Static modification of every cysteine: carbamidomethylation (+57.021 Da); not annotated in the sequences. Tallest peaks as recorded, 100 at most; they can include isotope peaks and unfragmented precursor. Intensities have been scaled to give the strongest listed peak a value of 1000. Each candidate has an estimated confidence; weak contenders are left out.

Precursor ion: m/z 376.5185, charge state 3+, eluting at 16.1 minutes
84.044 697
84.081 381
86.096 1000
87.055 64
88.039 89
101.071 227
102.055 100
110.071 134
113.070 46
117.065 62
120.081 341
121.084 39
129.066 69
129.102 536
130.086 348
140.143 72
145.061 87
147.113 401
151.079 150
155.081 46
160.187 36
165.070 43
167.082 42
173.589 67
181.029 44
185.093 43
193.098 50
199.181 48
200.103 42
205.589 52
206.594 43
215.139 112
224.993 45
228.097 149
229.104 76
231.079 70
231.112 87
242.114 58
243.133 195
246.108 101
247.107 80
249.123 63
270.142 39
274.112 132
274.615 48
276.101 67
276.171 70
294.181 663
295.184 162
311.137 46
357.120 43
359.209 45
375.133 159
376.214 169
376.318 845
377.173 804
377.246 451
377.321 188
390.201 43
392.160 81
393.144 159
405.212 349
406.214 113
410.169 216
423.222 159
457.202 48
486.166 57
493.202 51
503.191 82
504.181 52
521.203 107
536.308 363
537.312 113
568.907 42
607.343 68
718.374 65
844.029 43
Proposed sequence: SGTM(ox)QALEFK (prob. 99%)
PTMs: oxidation on M4
Elemental formula: C48H78N12O17S
Theoretical neutral mass: 1126.5329 Da
Bonds covered: 8 of 9
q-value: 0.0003
Explained peaks:
84.044	imm E-H2O
84.081	imm K-NH3
86.096	imm L/I
101.071	imm Q
102.055	imm E
117.065	a2
120.081	imm F
121.084	imm F iso1
129.102	y1-H2O
130.086	y1-NH3
145.061	b2
147.113	y1
200.103	int. QA
215.139	int. LE-CO
228.097	b3-H2O
243.133	int. LE
246.108	b3
276.101	int. M(ox)Q
276.171	y2-H2O
294.181	y2
295.184	y2 iso1
390.201	int. LEF
393.144	b4
405.212	y3-H2O
406.214	y3-H2O iso1
423.222	y3
457.202	b5-CH4SO
503.191	b5-H2O
504.181	b5-NH3
521.203	b5
536.308	y4
537.312	y4 iso1
607.343	y5
718.374	y6-NH3

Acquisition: Sample conditions: organism: Arabidopsis thaliana; strain: Columbia; material: native 2D gel piece of submerged culture medium; genotype: wild type; medium: B5 liquid medium with 1% sucrose; extract: in-gel Lys-C/trypsin digest. Enzymatic digestion was performed using trypsin. Run on Q Exactive, fragmented with HCD.